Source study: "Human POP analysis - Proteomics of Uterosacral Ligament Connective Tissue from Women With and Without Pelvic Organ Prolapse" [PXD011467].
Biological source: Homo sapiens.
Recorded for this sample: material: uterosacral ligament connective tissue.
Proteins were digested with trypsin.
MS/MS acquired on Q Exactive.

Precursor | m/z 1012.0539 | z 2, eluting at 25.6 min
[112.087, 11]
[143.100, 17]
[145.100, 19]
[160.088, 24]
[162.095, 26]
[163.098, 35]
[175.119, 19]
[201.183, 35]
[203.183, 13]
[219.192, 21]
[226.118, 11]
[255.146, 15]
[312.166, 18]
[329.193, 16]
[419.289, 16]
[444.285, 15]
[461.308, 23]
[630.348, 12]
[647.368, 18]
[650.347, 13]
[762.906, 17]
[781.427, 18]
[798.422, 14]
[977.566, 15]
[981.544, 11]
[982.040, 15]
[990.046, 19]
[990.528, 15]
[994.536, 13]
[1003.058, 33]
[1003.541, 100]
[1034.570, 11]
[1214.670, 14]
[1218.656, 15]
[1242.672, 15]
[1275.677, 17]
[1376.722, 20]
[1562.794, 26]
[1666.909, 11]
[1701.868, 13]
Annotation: [(175.12, "y1 +R"), (329.19, "y3 +GP"), (781.43, "y9"), (1034.57, "y12 +GPV"), (1218.66, "y14 +PS"), (1275.68, "y15 +G"), (1376.72, "y16 +T"), (1562.79, "y18 +GE"), (461.31, "b1 +[iTRAQ8plex]-R"), (647.37, "b3 +GE"), (1242.67, "b10"), (650.35, "b11++ +G"), (762.91, "b14++ +PAG"), (798.42, "b15++ +A"), (255.15, "y2-NH3"), (312.17, "y3-NH3"), (630.35, "b3-NH3"), (1214.67, "a10"), (1003.06, "parent-H2O++"), (1003.54, "parent-NH3++"), (226.12, "internal GPA"), (112.09, "R-NH3 immonium")]
Candidate: [iTRAQ8plex]-RGETGPSGPVGPAGAVGPR, probability 0.99
Mods: an iTRAQ 8-plex tag on the N-terminus; Molecular formula: C79[13C]7H143N28[15N]O27; Monoisotopic mass: 2022.0913 Da; Error: +0.9 ppm; Organism: Homo sapiens; Neutral mass: 2022.093 Da; Peptide ends: one end was not made by the enzyme; Residues whose order the peaks leave open: G2-E3, P6-S7, G8-V10, P12-G14, G17-P18